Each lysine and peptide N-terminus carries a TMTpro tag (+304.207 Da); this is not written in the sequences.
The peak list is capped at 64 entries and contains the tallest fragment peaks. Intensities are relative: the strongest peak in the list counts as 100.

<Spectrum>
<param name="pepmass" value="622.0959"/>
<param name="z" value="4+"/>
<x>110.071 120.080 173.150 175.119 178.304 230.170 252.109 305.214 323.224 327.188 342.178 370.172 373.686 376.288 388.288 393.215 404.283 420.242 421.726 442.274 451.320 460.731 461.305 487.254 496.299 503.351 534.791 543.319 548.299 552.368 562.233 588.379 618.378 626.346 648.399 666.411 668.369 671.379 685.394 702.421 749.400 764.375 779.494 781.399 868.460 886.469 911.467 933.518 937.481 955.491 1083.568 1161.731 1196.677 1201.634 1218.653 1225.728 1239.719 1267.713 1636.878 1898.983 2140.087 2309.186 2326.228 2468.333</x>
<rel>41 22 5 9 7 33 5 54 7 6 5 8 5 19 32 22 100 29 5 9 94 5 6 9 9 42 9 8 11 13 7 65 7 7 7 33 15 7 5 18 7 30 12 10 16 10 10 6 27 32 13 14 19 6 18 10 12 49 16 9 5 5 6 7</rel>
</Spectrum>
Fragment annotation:
mz,ion
451.320,y1
588.379,y2
702.421,y3
1218.653,y8
420.242,b1
548.299,b2
764.375,b4
1196.677,b5
1267.713,b6
1636.878,b10
685.394,y3-NH3
1201.634,y8-NH3
1239.719,a6
370.172,int PTGN
110.071,immonium H
120.080,immonium F
305.214,intact tag
Rank 1: DQTDKAPTGNFNHK - 0.99
Modifications: only the fixed ones
Theoretical neutral mass: 2484.3543 Da
Precursor mass error: +0.1 ppm
Bonds covered: 9 of 13
Protein's organism: Mus musculus
Neutral mass: 2484.354 Da

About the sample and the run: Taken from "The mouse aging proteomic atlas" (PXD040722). Organism: Mus musculus. Experimental condition: strain: C57BL/6J; genotype: wild type; mixed in run: ages 6, 15, 24 and 30 months. Proteins were cut into peptides with trypsin. Analysis was carried out on Orbitrap Fusion Lumos.